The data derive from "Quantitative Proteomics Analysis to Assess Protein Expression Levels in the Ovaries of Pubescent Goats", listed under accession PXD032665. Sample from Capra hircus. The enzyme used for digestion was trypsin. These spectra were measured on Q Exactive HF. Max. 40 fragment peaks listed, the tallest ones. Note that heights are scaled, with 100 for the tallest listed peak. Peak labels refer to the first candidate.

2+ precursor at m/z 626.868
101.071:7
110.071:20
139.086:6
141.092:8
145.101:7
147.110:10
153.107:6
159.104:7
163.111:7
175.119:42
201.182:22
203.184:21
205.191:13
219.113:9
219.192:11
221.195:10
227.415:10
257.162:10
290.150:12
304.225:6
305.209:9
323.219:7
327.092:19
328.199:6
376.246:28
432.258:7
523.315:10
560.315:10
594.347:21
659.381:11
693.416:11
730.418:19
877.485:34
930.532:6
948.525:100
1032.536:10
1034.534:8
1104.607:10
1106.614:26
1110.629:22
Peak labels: 175.12: y1 +R | 432.26: y4 +SAV | 560.32: y5 +Q | 659.38: y6 +V | 730.42: y7 +A | 877.49: y8 +F | 376.25: b1 +[iTRAQ8plex]-A | 523.32: b2 +F | 594.35: b3 +A | 693.42: b4 +V | 257.16: y2-17 | 328.20: y3-17 | 101.07: Imm-Q | 305.21: tag ion
Rank 1: [iTRAQ8plex]-AFAVQSAVR, confident
Formula: C49[13C]7H93N16[15N]O15 | Calculated monoisotopic mass: 1251.7242 Da | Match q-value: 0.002 | Order not shown by the fragments: S6-V8